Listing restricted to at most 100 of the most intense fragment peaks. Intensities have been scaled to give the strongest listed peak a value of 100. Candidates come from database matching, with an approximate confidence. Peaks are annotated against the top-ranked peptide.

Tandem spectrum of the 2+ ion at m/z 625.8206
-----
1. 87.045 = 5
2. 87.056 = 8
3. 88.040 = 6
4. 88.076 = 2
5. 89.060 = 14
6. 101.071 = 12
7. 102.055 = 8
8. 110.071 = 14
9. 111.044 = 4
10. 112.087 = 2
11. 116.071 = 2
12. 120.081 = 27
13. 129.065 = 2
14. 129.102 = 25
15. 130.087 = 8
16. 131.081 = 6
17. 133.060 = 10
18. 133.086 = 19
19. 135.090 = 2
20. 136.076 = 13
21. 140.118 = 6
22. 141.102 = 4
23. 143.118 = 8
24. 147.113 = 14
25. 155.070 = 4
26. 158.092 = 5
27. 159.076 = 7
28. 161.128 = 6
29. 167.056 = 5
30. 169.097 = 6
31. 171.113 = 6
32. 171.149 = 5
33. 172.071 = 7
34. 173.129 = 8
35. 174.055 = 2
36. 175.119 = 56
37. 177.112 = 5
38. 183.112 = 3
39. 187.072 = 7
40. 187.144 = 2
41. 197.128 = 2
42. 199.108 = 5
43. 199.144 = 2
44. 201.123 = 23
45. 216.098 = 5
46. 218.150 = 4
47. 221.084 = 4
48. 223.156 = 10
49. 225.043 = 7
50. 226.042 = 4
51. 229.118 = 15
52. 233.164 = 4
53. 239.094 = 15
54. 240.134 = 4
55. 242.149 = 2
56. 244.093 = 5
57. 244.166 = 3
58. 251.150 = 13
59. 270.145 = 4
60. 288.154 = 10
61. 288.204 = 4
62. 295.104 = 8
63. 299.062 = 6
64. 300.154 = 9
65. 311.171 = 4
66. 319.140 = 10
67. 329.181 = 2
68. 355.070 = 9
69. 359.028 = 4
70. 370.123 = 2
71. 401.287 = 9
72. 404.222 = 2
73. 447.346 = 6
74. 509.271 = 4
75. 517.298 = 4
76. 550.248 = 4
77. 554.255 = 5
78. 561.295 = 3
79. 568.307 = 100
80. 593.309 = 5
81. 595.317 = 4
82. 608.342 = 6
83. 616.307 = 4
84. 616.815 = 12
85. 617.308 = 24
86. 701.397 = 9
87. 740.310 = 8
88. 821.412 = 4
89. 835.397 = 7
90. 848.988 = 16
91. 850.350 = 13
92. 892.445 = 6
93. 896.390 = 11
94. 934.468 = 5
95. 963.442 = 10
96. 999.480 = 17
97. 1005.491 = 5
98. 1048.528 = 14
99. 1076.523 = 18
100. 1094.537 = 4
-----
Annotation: y10(2+) at 568.31 | y1 at 175.12 | parent-NH3(2+) at 617.31 | a2 at 201.12 | b10 at 1076.52 | b2 at 229.12 | a10 at 1048.53 | b8 at 850.35 | parent-H2O(2+) at 616.82 | b9 at 963.44 | y3 at 401.29 | b3 at 300.15 | y6 at 701.40 | immonium N at 87.06 | immonium E at 102.06 | y7-NH3 at 835.40 | a1 at 88.04 | y9-NH3 at 1005.49 | y1-NH3 at 158.09 | y8-NH3 at 934.47 | b5 at 550.25 | y2 at 288.20 | immonium R-NH3 at 112.09
Proposed peptides:
1) DLAVEGNEIIR plus a sodium ion in place of a proton (+21.982 Da), site not determined (prob. 0.90)
Protein: Ribulose bisphosphate carboxylase large chain (rbcL, O03042)
Species: Arabidopsis thaliana
Observed mass: 1249.627 Da

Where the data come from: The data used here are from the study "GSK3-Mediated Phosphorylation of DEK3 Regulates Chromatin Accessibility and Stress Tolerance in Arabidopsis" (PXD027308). Sample source (organism): Arabidopsis thaliana. Sample details: material: seedling nuclei; time: 10 days old; genotype: DEK3 T313D-GFP (phospho-mimic); treatment: GFP immunoprecipitation; extract: anti-GFP pull-down of cross-linked nuclear extract. The proteins had been digested by trypsin. How were the spectra acquired? On Q Exactive, using HCD.